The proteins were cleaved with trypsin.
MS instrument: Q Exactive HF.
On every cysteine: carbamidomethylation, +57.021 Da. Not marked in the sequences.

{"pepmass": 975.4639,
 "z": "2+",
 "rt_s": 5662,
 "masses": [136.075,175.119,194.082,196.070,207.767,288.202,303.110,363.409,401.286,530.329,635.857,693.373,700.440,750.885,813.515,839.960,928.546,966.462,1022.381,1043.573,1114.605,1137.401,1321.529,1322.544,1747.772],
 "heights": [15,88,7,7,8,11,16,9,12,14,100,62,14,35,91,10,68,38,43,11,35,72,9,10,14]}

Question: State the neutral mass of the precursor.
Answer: The expression (m/z − 1.00728) × 2 evaluates to 1948.913 Da.

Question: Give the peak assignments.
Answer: 136.08: imm. Y; 175.12: y1+; 288.20: y2+; 401.29: y3+; 530.33: y4+; 635.86: y11++; 693.37: y12++; 700.44: y6+; 750.89: y13++; 813.52: y7+; 928.55: y8+; 966.46: precursor-H2O++; 1022.38: b9+; 1043.57: y9+; 1114.61: y10+; 1137.40: b10+; 1321.53: b12+

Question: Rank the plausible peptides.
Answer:
- YGNDDDRADDIAVELLR | confident